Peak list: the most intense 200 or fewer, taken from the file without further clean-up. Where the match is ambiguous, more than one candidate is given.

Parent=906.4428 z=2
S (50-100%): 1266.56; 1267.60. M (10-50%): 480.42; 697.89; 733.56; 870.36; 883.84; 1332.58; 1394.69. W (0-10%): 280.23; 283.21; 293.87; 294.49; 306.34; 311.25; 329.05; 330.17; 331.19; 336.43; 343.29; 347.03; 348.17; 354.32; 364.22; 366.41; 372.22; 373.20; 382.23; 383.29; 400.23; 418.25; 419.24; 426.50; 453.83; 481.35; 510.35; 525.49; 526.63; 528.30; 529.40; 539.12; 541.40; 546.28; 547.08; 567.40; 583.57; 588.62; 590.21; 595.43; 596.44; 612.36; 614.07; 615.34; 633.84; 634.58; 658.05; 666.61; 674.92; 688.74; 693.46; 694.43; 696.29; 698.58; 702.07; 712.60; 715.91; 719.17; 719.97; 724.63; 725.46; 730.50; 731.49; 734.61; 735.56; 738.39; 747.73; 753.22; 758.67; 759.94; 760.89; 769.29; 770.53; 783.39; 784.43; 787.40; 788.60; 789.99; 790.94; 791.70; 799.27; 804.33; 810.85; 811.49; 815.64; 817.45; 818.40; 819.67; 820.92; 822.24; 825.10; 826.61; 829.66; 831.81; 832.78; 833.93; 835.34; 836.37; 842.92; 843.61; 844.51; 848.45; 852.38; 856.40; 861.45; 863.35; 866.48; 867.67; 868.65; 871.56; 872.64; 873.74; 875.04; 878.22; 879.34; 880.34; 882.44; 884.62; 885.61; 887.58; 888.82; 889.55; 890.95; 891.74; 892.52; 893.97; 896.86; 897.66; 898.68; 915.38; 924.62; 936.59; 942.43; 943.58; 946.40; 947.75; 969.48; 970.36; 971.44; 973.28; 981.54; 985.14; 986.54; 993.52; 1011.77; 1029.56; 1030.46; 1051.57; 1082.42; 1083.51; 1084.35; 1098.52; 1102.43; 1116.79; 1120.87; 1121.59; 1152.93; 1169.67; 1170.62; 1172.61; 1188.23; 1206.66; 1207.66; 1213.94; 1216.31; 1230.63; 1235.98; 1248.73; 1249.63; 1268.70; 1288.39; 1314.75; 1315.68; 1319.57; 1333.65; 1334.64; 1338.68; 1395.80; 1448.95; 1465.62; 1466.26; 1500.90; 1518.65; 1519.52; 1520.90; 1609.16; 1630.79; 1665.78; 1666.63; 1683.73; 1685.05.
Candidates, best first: {"SGSDAKPSLVSSTDWFK": 0.99}
Modifications: none
Monoisotopic mass: 1810.8737 Da
Matched intensity: 62%
Bond coverage: 12 of 16
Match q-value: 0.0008
Source protein: glucan endo-1,3-beta-D-glucosidase (M408DRAFT_328467, A0A0C2XM67)
Protein's organism: Serendipita vermifera
Assignments:
480.42 y3
696.29 y5
783.39 y6
870.36 y7
969.48 y8
1082.42 y9
1169.67 y10
1266.56 y11
633.84 y11(2+)
1394.69 y12
697.89 y12(2+)
1465.62 y13
733.56 y13(2+)
418.25 b5
546.28 b6
942.43 b10
1332.58 b14
1518.65 b15
1665.78 b16
1248.73 y11-H2O
329.05 b4-H2O
400.23 b5-H2O
528.30 b6-H2O
419.24 b5 13C
481.35 y3 13C
529.40 b6-H2O 13C
784.43 y6 13C
871.56 y7 13C
943.58 b10 13C
970.36 y8 13C
1083.51 y9 13C
1170.62 y10 13C
1267.60 y11 13C
1333.65 b14 13C
1395.80 y12 13C
1519.52 b15 13C
1666.63 b16 13C

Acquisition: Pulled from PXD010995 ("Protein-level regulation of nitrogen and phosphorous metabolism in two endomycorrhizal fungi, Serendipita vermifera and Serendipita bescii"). The biological material was derived from Serendipita vermifera MAFF 305830. Sample conditions: method: 2D LC-MS/MS, LTQ Orbitrap. Enzymatic digestion was performed using trypsin. Low-resolution MS/MS; allow 0.5 m/z on fragment masses.